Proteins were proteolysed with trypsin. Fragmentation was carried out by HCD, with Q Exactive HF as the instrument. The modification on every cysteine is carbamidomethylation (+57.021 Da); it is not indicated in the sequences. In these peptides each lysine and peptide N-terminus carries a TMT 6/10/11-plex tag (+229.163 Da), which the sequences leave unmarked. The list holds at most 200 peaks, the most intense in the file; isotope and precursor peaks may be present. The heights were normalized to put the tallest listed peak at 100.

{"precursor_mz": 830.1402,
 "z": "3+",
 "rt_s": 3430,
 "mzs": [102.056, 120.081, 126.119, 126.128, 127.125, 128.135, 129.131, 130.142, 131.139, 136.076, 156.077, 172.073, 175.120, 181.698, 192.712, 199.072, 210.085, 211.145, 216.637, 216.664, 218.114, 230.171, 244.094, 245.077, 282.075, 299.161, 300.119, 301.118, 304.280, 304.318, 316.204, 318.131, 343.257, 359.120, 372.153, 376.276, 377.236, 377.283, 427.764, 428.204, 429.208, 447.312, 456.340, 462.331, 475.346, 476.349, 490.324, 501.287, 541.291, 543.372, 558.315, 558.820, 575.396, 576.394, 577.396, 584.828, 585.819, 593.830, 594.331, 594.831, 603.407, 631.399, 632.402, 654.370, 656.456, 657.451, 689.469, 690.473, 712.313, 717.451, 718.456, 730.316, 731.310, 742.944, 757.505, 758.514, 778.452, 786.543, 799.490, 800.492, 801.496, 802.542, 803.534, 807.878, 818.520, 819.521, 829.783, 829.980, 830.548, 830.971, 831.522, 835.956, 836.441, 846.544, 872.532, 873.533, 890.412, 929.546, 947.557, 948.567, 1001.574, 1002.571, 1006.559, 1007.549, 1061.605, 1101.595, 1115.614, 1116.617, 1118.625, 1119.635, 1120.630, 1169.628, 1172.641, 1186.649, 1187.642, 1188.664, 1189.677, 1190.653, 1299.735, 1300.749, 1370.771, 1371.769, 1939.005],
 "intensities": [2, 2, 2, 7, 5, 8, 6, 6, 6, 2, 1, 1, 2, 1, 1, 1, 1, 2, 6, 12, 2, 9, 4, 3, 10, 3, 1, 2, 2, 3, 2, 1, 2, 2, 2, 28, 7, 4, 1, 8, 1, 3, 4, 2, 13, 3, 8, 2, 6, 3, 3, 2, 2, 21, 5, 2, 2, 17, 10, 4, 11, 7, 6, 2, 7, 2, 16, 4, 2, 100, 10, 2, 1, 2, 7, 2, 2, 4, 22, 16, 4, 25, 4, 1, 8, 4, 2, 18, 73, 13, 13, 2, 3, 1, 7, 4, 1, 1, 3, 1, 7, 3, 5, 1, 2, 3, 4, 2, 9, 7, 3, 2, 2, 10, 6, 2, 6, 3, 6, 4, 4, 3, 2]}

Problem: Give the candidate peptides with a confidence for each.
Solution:
#1 LISLTDENALAGNEELTVK - 0.99

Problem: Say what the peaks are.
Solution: 102.056 (imm E); 126.119 (tag reporter); 126.128 (tag reporter); 127.125 (tag reporter); 128.135 (tag reporter); 129.131 (tag reporter); 130.142 (tag reporter); 131.139 (tag reporter); 230.171 (whole tag); 343.257 (b1+); 359.120 (int DEN); 372.153 (int AGNE); 376.276 (y1+); 377.283 (y1+ M+1); 456.340 (b2+); 475.346 (y2+); 476.349 (y2+ M+1); 543.372 (b3+); 576.394 (y3+); 577.396 (y3+ M+1); 656.456 (b4+); 689.469 (y4+); 690.473 (y4+ M+1); 757.505 (b5+); 758.514 (b5+ M+1); 818.520 (y5+); 819.521 (y5+ M+1); 872.532 (b6+); 873.533 (b6+ M+1); 929.546 (y6-H2O+); 947.557 (y6+); 948.567 (y6+ M+1); 1001.574 (b7+); 1002.571 (b7+ M+1); 1061.605 (y7+); 1101.595 (y8-NH3+); 1115.614 (b8+); 1116.617 (b8+ M+1); 1118.625 (y8+); 1119.635 (y8+ M+1); 1120.630 (y8+ M+2); 1169.628 (b9-NH3+); 1172.641 (y9-NH3+); 1186.649 (b9+); 1189.677 (y9+); 1299.735 (b10+); 1300.749 (b10+ M+1); 1370.771 (b11+); 1371.769 (b11+ M+1)

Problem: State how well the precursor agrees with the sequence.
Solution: Calculation gives m/z 830.1352, hence an error of +6.0 ppm.